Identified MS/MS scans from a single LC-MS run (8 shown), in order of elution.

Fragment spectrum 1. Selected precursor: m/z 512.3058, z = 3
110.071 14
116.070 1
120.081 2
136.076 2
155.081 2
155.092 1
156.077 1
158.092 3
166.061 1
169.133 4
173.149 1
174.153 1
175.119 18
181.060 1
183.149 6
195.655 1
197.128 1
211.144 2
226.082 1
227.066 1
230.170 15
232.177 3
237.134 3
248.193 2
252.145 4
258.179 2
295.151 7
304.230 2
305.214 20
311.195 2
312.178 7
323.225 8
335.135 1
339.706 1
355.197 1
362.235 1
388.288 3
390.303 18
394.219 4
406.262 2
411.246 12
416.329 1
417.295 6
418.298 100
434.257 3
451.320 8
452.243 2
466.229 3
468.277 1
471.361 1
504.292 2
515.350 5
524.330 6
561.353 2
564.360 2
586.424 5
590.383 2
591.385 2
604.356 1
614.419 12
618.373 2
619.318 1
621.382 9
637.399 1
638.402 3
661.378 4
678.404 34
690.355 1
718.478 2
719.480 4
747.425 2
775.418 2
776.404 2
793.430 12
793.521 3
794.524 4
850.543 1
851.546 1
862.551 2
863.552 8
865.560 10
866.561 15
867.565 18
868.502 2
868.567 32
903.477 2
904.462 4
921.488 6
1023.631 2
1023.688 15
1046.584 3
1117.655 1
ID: (tmtpro)-LPVQN(deam)GPIVHR
Confidence: high
Mods: a TMTpro tag on the N-terminus and deamidation on N5
Matched intensity: 58%
Backbone bonds with an ion: 10 of 10
Peak labels: 175.119 (y1), 312.178 (y2), 411.246 (y3), 524.330 (y4), 621.382 (y5), 311.195 (y5^2), 678.404 (y6), 339.706 (y6^2), 793.430 (y7), 921.488 (y8), 418.298 (b1), 515.350 (b2), 614.419 (b3), 158.092 (y1-NH3), 295.151 (y2-NH3), 394.219 (y3-NH3), 604.356 (y5-NH3), 661.378 (y6-NH3), 776.404 (y7-NH3), 904.462 (y8-NH3), 390.303 (a1), 586.424 (a3), 155.081 (int(GP)), 169.133 (int(PV-CO)), 183.149 (int(PI-CO)), 197.128 (int(PV)), 211.144 (int(PI)), 237.134 (int(VH)), 110.071 (H immonium), 305.214 (tag ion)

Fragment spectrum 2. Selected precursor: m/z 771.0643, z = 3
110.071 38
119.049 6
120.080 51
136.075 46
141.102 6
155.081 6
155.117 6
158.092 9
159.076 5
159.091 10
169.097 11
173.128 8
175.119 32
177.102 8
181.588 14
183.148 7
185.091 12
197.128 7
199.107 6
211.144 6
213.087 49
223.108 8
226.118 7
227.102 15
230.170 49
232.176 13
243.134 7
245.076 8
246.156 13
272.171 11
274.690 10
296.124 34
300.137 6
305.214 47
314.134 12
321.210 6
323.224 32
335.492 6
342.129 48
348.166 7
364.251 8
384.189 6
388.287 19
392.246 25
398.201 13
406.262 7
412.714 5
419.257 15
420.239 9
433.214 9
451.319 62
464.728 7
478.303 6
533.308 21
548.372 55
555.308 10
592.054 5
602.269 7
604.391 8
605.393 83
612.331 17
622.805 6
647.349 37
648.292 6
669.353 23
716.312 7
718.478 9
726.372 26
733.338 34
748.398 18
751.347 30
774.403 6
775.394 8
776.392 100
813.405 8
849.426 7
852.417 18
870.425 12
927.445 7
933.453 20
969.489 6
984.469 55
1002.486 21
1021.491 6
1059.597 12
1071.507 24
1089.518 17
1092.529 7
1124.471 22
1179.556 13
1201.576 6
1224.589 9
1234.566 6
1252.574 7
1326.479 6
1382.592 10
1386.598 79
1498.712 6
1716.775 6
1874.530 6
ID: (tmtpro)-PMNEPESYPDEIGPK(tmtpro)
Confidence: high
Mods: a TMTpro tag on the N-terminus and a TMTpro tag on K15
Matched intensity: 41%
Backbone bonds with an ion: 10 of 14
Peak labels: 451.319 (y1), 548.372 (y2), 274.690 (y2^2), 605.393 (y3), 718.478 (y4), 1059.597 (y7), 533.308 (b2), 647.349 (b3), 776.392 (b4), 1002.486 (b6), 1089.518 (b7), 1252.574 (b8), 984.469 (b6-H2O), 1071.507 (b7-H2O), 1234.566 (b8-H2O), 748.398 (a4), 1224.589 (a8), 296.124 (int(PES-H2O)), 314.134 (int(PES)), 342.129 (int(PDE)), 136.075 (Y immonium), 305.214 (tag ion)

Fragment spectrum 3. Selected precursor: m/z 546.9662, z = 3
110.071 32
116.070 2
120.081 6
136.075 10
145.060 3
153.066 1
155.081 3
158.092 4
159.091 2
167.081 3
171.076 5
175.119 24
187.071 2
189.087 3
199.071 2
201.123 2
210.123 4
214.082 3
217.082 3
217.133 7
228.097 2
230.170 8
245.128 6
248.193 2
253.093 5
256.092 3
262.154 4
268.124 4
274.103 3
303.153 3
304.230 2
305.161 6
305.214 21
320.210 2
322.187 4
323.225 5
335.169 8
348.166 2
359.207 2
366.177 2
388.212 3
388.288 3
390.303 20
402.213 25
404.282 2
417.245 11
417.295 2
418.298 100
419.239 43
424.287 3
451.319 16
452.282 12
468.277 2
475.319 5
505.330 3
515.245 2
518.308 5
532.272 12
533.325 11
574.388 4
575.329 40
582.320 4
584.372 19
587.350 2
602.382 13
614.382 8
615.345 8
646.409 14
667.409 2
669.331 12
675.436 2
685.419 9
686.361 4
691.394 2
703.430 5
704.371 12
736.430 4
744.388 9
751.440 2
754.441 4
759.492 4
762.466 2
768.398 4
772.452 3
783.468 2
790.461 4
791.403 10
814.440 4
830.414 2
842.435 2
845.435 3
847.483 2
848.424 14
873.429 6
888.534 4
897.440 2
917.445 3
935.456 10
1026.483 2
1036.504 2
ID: (tmtpro)-LPSTSGSEGVPFR at M+1
Confidence: high
Mods: a TMTpro tag on the N-terminus
Matched intensity: 61%
Backbone bonds with an ion: 11 of 12
Peak labels: 175.119 (y1), 322.187 (y2), 419.239 (y3), 210.123 (y3^2), 518.308 (y4), 575.329 (y5), 704.371 (y6), 791.403 (y7), 848.424 (y8), 935.456 (y9), 1036.504 (y10), 418.298 (b1), 602.382 (b3), 703.430 (b4), 790.461 (b5), 847.483 (b6), 158.092 (y1-NH3), 305.161 (y2-NH3), 402.213 (y3-NH3), 686.361 (y6-H2O), 830.414 (y8-H2O), 917.445 (y9-H2O), 584.372 (b3-H2O), 685.419 (b4-H2O), 772.452 (b5-H2O), 390.303 (a1), 574.388 (a3), 675.436 (a4), 762.466 (a5), 145.060 (int(SG)), 171.076 (int(ST-H2O)), 187.071 (int(EG)), 189.087 (int(ST)), 199.071 (int(SE-H2O)), 217.082 (int(SE)), 217.133 (int(PF-CO)), 245.128 (int(PF)), 256.092 (int(GSE-H2O)), 274.103 (int(GSE)), 120.081 (F immonium), 305.214 (tag ion)

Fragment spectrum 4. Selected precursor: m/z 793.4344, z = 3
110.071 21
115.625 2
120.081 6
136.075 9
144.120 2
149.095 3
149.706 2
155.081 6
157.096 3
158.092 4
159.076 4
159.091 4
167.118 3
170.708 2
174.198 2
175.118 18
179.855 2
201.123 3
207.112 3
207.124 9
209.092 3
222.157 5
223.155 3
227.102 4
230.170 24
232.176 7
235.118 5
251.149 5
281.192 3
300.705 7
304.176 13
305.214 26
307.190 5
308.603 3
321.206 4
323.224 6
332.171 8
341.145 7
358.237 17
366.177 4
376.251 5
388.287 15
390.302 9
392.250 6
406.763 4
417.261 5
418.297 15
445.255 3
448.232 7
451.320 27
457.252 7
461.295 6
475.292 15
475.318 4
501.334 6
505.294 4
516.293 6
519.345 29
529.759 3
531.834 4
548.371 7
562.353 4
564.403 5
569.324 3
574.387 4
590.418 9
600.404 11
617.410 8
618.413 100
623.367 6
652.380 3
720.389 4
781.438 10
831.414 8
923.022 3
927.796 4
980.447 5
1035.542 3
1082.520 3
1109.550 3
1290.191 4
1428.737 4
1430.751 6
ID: (tmtpro)-ITVPPHLAYGEN(deam)GTGDK(tmtpro)
Confidence: fairly high
Mods: a TMTpro tag on the N-terminus, deamidation on N12 and a TMTpro tag on K17
Matched intensity: 52%
Backbone bonds with an ion: 9 of 16
Peak labels: 451.320 (y1), 623.367 (y3), 781.438 (y5), 1082.520 (y8), 418.297 (b1), 519.345 (b2), 618.413 (b3), 475.292 (b6^2), 531.834 (b7^2), 501.334 (b2-H2O), 600.404 (b3-H2O), 390.302 (a1), 590.418 (a3), 159.076 (int(GT)), 201.123 (int(TV)), 207.124 (int(PH-CO)), 223.155 (int(HL-CO)), 235.118 (int(PH)), 251.149 (int(HL)), 332.171 (int(PPH)), 445.255 (int(PPHL)), 516.293 (int(PPHLA)), 110.071 (H immonium), 136.075 (Y immonium), 305.214 (tag ion)

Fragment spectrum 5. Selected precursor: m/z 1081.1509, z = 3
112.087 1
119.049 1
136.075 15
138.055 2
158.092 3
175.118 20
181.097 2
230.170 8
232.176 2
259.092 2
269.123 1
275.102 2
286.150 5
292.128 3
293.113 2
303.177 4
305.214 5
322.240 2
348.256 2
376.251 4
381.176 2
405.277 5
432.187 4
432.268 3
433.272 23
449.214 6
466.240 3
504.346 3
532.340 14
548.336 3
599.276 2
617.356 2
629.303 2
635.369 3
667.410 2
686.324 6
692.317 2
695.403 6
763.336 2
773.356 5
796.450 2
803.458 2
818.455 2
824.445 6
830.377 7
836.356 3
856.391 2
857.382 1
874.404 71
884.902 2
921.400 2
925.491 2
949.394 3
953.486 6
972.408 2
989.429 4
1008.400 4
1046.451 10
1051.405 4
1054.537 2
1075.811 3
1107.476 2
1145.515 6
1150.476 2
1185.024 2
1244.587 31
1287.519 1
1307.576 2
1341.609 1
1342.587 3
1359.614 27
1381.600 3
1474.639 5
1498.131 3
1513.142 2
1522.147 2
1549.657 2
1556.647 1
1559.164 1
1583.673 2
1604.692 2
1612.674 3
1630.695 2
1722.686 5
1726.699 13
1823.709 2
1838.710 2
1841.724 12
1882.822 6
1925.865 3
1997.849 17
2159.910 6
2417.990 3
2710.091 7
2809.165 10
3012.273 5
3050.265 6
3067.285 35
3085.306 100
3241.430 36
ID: (tmtpro)-QVYEEEYGSNLEDDVVGDTSGYYQR and a sodium ion in place of a proton (+21.982 Da), position not fixed by the fragments
Confidence: fairly high
Peak labels: 175.118 (y1), 303.177 (y2), 466.240 (y3), 629.303 (y4), 686.324 (y5), 773.356 (y6), 874.404 (y7), 989.429 (y8), 1046.451 (y9), 1145.515 (y10), 1244.587 (y11), 1359.614 (y12), 1474.639 (y13), 2159.910 (y19), 2417.990 (y21), 2710.091 (y23), 2809.165 (y24), 433.272 (b1), 532.340 (b2), 695.403 (b3), 824.445 (b4), 953.486 (b5), 1882.822 (b13), 1997.849 (b14), 158.092 (y1-NH3), 286.150 (y2-NH3), 449.214 (y3-NH3), 856.391 (y7-H2O), 857.382 (y7-NH3), 972.408 (y8-NH3), 1341.609 (y12-H2O), 1342.587 (y12-NH3), 405.277 (a1), 504.346 (a2), 667.410 (a3), 796.450 (a4), 925.491 (a5), 3241.430 (prec), 259.092 (int(EE)), 275.102 (int(YE-H2O)), 292.128 (int(YQ)), 293.113 (int(YE)), 112.087 (R-NH3 immonium), 136.075 (Y immonium), 305.214 (tag ion)

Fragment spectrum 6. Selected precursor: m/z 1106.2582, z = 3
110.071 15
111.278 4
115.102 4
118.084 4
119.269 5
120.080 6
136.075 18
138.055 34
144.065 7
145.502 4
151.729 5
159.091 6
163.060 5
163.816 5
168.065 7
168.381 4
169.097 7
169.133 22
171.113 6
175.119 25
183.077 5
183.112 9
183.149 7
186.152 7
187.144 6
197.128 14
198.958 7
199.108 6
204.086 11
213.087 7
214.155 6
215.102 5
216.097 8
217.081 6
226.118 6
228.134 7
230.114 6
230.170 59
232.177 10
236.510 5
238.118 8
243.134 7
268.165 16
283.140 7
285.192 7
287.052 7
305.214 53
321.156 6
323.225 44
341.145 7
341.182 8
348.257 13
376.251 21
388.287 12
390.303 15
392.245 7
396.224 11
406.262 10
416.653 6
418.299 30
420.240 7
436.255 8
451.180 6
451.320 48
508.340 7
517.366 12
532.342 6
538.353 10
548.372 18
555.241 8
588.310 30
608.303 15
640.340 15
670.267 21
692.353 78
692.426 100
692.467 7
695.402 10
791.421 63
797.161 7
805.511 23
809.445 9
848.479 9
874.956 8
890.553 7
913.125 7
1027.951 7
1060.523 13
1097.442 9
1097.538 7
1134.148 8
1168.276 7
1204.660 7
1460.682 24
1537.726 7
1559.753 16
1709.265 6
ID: (tmtpro)-ANSDVPGDVADDVPVAQETVQVIPGSK(tmtpro) at M+1
Confidence: fairly high
Mods: a TMTpro tag on the N-terminus and a TMTpro tag on K27
Matched intensity: 37%
Backbone bonds with an ion: 10 of 26
Peak labels: 451.320 (y1), 538.353 (y2), 692.426 (y4), 805.511 (y5), 376.251 (b1), 692.353 (b4), 791.421 (b5), 1060.523 (b8), 1460.682 (b12), 1559.753 (b13), 348.257 (a1), 268.165 (int(PVA)), 396.224 (int(PVAQ)), 555.241 (int(PGDVAD)), 305.214 (tag ion)

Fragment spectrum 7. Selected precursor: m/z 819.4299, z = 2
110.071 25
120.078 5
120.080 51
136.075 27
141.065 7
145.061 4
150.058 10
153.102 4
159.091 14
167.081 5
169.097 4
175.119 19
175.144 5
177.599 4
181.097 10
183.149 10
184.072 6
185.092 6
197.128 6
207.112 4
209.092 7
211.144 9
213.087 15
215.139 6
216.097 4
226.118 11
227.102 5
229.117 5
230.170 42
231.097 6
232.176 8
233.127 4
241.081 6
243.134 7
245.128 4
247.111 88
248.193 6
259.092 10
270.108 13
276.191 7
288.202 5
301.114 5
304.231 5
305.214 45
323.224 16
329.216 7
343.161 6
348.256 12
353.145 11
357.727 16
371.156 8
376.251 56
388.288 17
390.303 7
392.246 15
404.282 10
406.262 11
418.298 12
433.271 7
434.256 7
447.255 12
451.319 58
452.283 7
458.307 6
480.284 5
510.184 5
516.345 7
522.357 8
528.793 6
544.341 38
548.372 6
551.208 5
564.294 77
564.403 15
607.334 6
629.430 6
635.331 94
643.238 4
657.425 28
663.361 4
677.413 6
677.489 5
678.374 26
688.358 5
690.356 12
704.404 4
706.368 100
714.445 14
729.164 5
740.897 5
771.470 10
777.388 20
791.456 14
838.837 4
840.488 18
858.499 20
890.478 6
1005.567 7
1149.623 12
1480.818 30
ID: (tmtpro)-APALGGSFSGLEPM
Confidence: high
Mods: a TMTpro tag on the N-terminus
Matched intensity: 28%
Backbone bonds with an ion: 10 of 13
Peak labels: 150.058 (y1), 247.111 (y2), 376.251 (b1), 544.341 (b3), 657.425 (b4), 714.445 (b5), 771.470 (b6), 858.499 (b7), 1005.567 (b8), 1149.623 (b10), 840.488 (b7-H2O), 348.256 (a1), 516.345 (a3), 629.430 (a4), 120.080 (F immonium), 305.214 (tag ion)

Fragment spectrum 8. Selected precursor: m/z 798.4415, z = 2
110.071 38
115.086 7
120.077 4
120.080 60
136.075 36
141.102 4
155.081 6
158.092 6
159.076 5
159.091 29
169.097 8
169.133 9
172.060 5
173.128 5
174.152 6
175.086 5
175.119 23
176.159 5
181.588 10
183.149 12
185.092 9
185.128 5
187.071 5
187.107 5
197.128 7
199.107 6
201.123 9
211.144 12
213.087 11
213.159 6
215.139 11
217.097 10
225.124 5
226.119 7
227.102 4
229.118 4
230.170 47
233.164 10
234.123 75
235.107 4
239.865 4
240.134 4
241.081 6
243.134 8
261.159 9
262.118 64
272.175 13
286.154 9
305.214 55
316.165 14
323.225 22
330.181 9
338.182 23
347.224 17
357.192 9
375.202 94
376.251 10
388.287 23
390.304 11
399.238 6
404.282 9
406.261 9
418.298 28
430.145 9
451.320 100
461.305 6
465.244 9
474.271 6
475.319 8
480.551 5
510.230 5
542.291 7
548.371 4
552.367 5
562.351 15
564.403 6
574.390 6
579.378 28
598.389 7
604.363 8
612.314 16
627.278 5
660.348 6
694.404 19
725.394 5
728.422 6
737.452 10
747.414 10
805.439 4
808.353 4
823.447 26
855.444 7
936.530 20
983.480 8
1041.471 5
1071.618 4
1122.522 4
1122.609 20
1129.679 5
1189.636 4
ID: NFIVWLEDQK(tmtpro)
Confidence: high
Mods: a TMTpro tag on K10
Matched intensity: 49%
Backbone bonds with an ion: 8 of 9
Peak labels: 451.320 (y1), 579.378 (y2), 694.404 (y3), 823.447 (y4), 936.530 (y5), 1122.609 (y6), 262.118 (b2), 375.202 (b3), 474.271 (b4), 660.348 (b5), 562.351 (y2-NH3), 805.439 (y4-H2O), 357.192 (b3-H2O), 234.123 (a2), 213.159 (int(IV)), 215.139 (int(LE-CO)), 225.124 (int(LE-H2O)), 233.164 (int(FI-CO)), 243.134 (int(LE)), 261.159 (int(FI)), 286.154 (int(VW)), 399.238 (int(IVW)), 120.080 (F immonium), 159.091 (W immonium), 305.214 (tag ion)

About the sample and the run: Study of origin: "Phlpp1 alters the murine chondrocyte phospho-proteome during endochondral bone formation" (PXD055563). Organism(s): Mus musculus. Sample conditions: material: chondrocytes; extract: total protein (unenriched); fraction: 05. Peptides were produced with trypsin as the protease. Instrument = Orbitrap Fusion Lumos.